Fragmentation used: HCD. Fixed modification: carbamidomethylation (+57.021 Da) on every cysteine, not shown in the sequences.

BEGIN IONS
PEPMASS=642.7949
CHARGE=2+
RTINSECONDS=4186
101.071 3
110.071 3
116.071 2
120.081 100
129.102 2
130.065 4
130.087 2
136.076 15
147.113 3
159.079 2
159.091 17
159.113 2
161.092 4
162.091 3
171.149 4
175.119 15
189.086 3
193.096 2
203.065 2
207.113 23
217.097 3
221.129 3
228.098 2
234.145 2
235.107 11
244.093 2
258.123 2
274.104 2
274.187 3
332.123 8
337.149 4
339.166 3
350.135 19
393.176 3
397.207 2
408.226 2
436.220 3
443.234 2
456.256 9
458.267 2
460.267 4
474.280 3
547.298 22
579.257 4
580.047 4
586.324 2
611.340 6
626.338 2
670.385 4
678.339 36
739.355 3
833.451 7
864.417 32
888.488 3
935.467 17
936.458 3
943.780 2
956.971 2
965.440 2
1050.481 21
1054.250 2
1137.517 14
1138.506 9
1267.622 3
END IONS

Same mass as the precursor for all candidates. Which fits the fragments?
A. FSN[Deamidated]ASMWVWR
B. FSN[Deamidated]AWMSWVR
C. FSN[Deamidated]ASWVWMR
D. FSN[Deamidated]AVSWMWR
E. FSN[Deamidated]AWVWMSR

B, namely FSN[Deamidated]AWMSWVR. Matches (b and y ions) = 8 for A, 10 for B, 7 for C, 7 for D and 8 for E.

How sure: 99%
Explained peaks: immonium F = 120.081 | y_5 = 678.339 | y_6 = 864.417 | a_2 = 207.113 | y_4 = 547.298 | y_8 = 1050.481 | b_3 = 350.135 | immonium W = 159.091 | y_1 = 175.119 | y_9 = 1137.517 | b_2 = 235.107 | b_3-H2O = 332.123 | y_3 = 460.267 | b_2-H2O = 217.097 | y_2 = 274.187 | internal AW = 258.123 | internal SN[Deamidated] = 203.065 | internal SN[Deamidated]A = 274.104